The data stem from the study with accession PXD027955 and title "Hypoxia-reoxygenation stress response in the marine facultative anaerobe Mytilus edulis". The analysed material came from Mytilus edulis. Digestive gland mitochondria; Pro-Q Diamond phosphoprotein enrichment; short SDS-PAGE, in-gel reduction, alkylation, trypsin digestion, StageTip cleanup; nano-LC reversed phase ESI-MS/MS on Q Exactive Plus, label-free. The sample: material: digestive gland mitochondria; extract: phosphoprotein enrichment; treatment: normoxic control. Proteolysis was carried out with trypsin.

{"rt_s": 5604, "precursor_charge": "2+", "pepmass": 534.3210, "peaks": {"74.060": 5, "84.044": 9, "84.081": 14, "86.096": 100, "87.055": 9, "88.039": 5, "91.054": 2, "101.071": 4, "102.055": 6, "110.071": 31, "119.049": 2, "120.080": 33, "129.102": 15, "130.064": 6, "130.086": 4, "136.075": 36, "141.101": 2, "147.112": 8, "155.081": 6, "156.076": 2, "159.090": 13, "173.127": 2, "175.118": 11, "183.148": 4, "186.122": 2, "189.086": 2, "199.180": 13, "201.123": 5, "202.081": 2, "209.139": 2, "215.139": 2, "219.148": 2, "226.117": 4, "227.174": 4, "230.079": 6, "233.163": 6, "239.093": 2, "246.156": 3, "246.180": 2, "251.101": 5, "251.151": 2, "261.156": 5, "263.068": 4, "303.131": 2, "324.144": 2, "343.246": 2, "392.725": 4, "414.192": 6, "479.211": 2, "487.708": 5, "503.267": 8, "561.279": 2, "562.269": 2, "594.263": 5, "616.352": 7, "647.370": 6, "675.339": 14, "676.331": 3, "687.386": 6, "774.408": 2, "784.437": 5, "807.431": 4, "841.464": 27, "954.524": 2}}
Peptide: ILGPALAWAR
How sure: high, 99%
Could also be: nothing close
PTMs: none | Precursor error: -1.2 ppm | Explained intensity: 40% | Bond coverage: 7 of 9 | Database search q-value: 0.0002
Labelled peaks: 86.096 is imm(L/I), 159.090 is imm(W), 175.118 is y1, 199.180 is a2, 226.117 is GPA internal, 227.174 is b2, 246.156 is y2, 392.725 is y7^2+, 503.267 is y4, 616.352 is y5, 687.386 is y6, 784.437 is y7, 841.464 is y8